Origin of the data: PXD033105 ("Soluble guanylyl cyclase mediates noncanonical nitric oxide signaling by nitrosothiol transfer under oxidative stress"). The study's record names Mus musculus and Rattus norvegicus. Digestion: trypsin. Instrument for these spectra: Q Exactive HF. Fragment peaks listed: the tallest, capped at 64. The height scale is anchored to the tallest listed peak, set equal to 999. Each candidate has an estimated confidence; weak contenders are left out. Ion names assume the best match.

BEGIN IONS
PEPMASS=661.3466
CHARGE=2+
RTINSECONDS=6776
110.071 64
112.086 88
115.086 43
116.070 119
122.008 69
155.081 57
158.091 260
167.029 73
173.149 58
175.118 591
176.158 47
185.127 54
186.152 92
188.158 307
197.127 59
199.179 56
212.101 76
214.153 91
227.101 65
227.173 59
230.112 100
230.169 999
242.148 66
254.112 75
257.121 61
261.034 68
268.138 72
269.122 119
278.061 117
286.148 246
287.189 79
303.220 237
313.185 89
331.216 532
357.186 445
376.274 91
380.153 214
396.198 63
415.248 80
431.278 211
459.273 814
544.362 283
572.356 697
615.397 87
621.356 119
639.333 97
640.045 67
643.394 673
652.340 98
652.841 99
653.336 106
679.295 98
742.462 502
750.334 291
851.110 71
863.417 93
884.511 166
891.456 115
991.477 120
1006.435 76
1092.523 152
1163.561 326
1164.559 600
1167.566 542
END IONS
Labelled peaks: {"112.086": "imm. R-NH3", "158.091": "y1-NH3", "175.118": "y1", "185.127": "internal LA", "214.153": "internal QL-CO", "230.169": "tag ion", "242.148": "internal QL", "257.121": "internal QQ", "278.061": "internal C(mmts)Q", "286.148": "y2-NH3", "303.220": "a1", "313.185": "internal QLA", "331.216": "b1", "431.278": "a2", "459.273": "b2", "544.362": "a3", "572.356": "b3", "615.397": "a4", "643.394": "b4", "652.340": "prec-H2O++", "652.841": "prec-H2O++ M+1", "679.295": "y5", "742.462": "b5", "750.334": "y6", "863.417": "y7", "891.456": "b6", "991.477": "y8"}
Rank 1: (tmt)-TQLAVC(mmts)QQR
Conf.: 99%
PTMs: a TMT 6/10/11-plex tag on the N-terminus and methylthio (MMTS) blocking on C6
Elemental formula: C51[13C]4H97N16[15N]O16S2
Error: -4.4 ppm
Share of listed intensity explained: 60%
Precursor neutral mass: 1320.679 Da